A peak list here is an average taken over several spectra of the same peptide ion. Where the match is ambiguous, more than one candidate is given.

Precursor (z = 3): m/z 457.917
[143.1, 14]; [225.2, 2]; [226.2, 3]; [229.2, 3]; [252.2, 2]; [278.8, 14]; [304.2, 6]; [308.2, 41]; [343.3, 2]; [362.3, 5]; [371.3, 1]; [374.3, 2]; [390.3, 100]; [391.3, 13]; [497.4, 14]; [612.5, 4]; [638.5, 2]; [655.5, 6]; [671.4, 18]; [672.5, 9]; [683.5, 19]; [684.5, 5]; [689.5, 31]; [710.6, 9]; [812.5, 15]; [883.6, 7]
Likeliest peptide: AVHYLVEAVSQR
Estimated confidence: strong, 90%
Formula: C61H98N18O18
Stretches of unproven order: A1-H3, Y4-V6, S10-R12
Identified fragments:
| m/z | ion |
|---|---|
| 143.1 | a2 |
| 308.2 | b3 |
| 390.3 | y3 |
| 391.3 | y3 isotope |
| 655.5 | a6 |
| 671.4 | y6-H2O |
| 672.5 | y6-H2O isotope |
| 683.5 | b6 |
| 684.5 | b6 isotope |
| 689.5 | y6 |
| 812.5 | b7 |
| 883.6 | b8 |

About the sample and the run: organism=Zea mays. MS/MS fragmentation: HCD. Fragments were measured at unit resolution, so match them within 0.5 m/z.